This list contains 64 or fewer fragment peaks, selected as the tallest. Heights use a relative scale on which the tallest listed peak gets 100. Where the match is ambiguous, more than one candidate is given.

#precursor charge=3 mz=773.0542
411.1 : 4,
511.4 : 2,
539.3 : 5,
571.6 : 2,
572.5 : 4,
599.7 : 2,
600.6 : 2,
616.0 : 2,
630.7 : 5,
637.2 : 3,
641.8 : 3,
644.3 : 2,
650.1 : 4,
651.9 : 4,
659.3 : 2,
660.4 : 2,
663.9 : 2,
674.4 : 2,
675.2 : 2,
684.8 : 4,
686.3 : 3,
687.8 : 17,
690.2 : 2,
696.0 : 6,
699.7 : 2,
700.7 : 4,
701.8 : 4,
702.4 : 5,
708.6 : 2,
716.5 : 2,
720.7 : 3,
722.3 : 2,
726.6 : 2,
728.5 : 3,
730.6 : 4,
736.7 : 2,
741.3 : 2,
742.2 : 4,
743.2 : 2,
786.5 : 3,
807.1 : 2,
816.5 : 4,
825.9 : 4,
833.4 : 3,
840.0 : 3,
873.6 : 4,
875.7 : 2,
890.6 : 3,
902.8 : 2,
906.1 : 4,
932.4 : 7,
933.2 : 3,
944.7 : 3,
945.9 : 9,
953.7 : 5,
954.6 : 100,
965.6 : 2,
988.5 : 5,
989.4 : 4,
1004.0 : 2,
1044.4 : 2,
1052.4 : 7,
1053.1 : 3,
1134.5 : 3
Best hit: DVPVPPPNQTIK[Carbamyl]DSVDSYFR
Match probability: 85%
Runners-up: another sequence or form, probability 15%
Calculated monoisotopic mass: 2316.1386 Da | Intensity explained: 15% | Bond coverage: 6 of 19 | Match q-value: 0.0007 | Order not shown by the fragments: D1-V4, T10-K12, D13-S14, V15-R20
Explained peaks:
411.1 : 4 b4,
511.4 : 2 ?,
539.3 : 5 ?,
571.6 : 2 ?,
572.5 : 4 ?,
599.7 : 2 ?,
600.6 : 2 ?,
616.0 : 2 ?,
630.7 : 5 ?,
637.2 : 3 ?,
641.8 : 3 ?,
644.3 : 2 ?,
650.1 : 4 ?,
651.9 : 4 ?,
659.3 : 2 ?,
660.4 : 2 ?,
663.9 : 2 ?,
674.4 : 2 ?,
675.2 : 2 ?,
684.8 : 4 ?,
686.3 : 3 ?,
687.8 : 17 y11^2,
690.2 : 2 ?,
696.0 : 6 ?,
699.7 : 2 ?,
700.7 : 4 ?,
701.8 : 4 ?,
702.4 : 5 b7,
708.6 : 2 ?,
716.5 : 2 ?,
720.7 : 3 ?,
722.3 : 2 ?,
726.6 : 2 ?,
728.5 : 3 ?,
730.6 : 4 ?,
736.7 : 2 ?,
741.3 : 2 ?,
742.2 : 4 ?,
743.2 : 2 ?,
786.5 : 3 y6,
807.1 : 2 ?,
816.5 : 4 b8,
825.9 : 4 ?,
833.4 : 3 ?,
840.0 : 3 ?,
873.6 : 4 ?,
875.7 : 2 ?,
890.6 : 3 ?,
902.8 : 2 ?,
906.1 : 4 ?,
932.4 : 7 ?,
933.2 : 3 ?,
944.7 : 3 ?,
945.9 : 9 y16-NH3^2,
953.7 : 5 ?,
954.6 : 100 ?,
965.6 : 2 ?,
988.5 : 5 y8,
989.4 : 4 ?,
1004.0 : 2 ?,
1044.4 : 2 ?,
1052.4 : 7 ?,
1053.1 : 3 ?,
1134.5 : 3 ?

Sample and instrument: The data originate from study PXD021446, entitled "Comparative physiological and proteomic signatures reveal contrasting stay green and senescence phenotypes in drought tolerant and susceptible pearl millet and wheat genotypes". Species in the dataset: Triticum aestivum and [Pennisetum] glaucum subsp. monodii. SDS/phenol protein extraction, SDS-PAGE pre-fractionation, in-gel trypsin digestion; 1 µg peptides on EASY-Spray C18 50 cm column, 90 min gradient, nESI-MS/MS on LTQ Orbitrap Elite, top-20 CID data-dependent acquisition; NSAF label-free quantification. Recorded for this sample: extract: total protein, SDS-PAGE pre-fractionated, in-gel tryptic digest. Peptides were produced with trypsin as the protease. Measured on LTQ Orbitrap Elite (CID). MS2 resolution: low (0.5 m/z tolerance).